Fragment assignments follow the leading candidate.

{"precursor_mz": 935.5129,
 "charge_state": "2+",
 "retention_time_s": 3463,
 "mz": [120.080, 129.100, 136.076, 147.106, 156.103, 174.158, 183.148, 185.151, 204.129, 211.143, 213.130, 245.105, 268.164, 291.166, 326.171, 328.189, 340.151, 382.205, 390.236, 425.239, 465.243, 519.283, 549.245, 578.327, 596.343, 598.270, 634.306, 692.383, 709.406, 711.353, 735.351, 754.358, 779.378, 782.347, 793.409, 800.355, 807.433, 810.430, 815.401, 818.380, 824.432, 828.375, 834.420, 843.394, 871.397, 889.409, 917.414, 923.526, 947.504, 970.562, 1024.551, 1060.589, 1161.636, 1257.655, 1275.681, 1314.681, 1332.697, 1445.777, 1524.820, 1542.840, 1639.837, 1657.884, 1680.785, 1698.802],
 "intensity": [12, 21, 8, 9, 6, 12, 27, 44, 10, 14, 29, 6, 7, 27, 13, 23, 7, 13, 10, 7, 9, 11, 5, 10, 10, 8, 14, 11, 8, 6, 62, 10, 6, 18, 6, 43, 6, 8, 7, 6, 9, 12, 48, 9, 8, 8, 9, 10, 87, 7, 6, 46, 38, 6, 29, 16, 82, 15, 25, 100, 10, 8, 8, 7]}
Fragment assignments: y3 +SGK 291.166, y4 +V 390.236, y5 +E 519.283, y6 +D 634.306, y7 +T 735.351, y8 +V 834.420, y9 +L 947.504, y10 +I 1060.589, y11 +T 1161.636, y12 +N 1275.681, y13 +G 1332.697, y14 +L 1445.777, y15 +P 1542.840, b3 +LVD 328.189, b4 +P 425.239, b8 810.430, b9 +I 923.526, y12-H2O 1257.655, y13-H2O 1314.681, y15-H2O 1524.820, y16-H2O 1639.837, b8-NH3 793.409, int(PL-CO) 183.148, int(PL) 211.143, int(PLG) 268.164, int(DPL) 326.171, int(PLGNTI) 596.343
Putative peptide: LVDPLGNTILVTDEVSGK - 99%
Modifications: none | Formula: C82H140N20O29 | Theoretical neutral mass: 1869.0095 Da | Precursor error: +0.9 ppm | Matched intensity: 64% | Precursor neutral mass: 1869.011 Da | Residues the ladder does not order: L1-D3, S16-K18

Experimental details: The peptides result from digestion with trypsin.